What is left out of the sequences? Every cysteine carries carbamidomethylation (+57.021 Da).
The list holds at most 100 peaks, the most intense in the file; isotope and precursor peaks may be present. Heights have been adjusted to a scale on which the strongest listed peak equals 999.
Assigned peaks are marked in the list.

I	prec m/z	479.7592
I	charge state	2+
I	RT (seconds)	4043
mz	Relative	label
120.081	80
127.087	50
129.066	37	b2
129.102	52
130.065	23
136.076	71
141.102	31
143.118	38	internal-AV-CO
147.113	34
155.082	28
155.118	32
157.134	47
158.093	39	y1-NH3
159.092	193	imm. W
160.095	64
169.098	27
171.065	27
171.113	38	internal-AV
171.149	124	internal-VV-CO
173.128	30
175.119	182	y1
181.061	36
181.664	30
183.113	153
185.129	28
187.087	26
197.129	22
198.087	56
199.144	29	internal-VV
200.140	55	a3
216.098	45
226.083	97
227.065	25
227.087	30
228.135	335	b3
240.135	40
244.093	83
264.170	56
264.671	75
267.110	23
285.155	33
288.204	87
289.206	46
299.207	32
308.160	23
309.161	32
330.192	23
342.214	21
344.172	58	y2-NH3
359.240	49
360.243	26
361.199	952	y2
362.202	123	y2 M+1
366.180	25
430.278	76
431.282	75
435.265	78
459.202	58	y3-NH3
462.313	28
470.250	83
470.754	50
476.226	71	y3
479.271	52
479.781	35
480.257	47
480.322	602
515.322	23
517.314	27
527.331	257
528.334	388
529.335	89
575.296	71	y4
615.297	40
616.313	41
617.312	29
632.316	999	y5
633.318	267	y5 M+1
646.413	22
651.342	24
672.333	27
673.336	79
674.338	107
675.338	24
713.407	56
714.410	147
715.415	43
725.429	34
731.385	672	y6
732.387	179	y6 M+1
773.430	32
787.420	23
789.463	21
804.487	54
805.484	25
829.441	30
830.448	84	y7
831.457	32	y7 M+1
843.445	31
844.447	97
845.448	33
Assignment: GAVVGVDWR
Confidence in the match: very high
Also possible: none
PTMs: none
Error: +0.7 ppm
Species: Mycobacterium tuberculosis
Neutral mass: 957.504 Da
Order not fixed by the main ion series: G1-A2
Likely co-fragmented peptide: QDWPAALR (2+, m/z 478.75): b2 at 244.093 | y2 at 288.204 | y3 at 359.240 | y4 at 430.278 | y5 at 527.331 | y6 at 713.407

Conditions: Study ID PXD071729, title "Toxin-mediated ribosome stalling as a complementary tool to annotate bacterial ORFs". The sample comes from Mycobacterium tuberculosis H37Rv. The proteins were cleaved with trypsin. What were the spectra measured on? Orbitrap Eclipse.